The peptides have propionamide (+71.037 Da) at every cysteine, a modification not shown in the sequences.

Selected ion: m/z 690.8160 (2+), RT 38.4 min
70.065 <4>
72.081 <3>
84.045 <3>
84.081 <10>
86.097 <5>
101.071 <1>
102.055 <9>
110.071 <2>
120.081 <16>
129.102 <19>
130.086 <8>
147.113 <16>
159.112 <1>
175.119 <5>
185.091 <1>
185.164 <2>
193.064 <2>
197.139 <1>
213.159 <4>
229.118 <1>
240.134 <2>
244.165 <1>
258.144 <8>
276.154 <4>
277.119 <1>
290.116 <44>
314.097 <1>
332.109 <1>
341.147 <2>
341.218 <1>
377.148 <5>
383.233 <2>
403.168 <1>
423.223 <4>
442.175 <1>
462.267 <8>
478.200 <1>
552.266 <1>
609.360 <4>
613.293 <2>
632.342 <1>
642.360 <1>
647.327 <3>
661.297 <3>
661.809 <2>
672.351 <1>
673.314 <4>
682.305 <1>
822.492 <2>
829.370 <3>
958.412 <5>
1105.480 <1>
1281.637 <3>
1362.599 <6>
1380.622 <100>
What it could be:
1. LDEVWGEEFEK (confidence 99%)
Molecular formula: C63H89N13O22; Theoretical neutral mass: 1379.6245 Da; Precursor mass error: -5.1 ppm; Explained intensity: 63%; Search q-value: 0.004; Protein: Ribonucleoside-diphosphate reductase large subunit (RRM1, P23921); Position in protein: 359-369; Protein's organism: Homo sapiens; Measured neutral mass: 1379.617 Da; Termini: one end was not made by the enzyme
Fragment annotation: 72.081 [immonium V], 84.045 [immonium E-H2O], 84.081 [immonium K-NH3], 86.097 [immonium L/I], 102.055 [immonium E], 120.081 [immonium F], 129.102 [y1-H2O], 130.086 [y1-NH3], 147.113 [y1], 229.118 [b2], 258.144 [y2-H2O], 276.154 [y2], 423.223 [y3], 552.266 [y4], 682.305 [precursor-NH3++], 829.370 [b7], 958.412 [b8], 1105.480 [b9], 1380.622 [precursor]

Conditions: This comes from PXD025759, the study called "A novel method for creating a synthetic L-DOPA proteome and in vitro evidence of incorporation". The biological material was derived from Homo sapiens. Enzymatic digestion was performed using trypsin. The measurements were made on Q Exactive.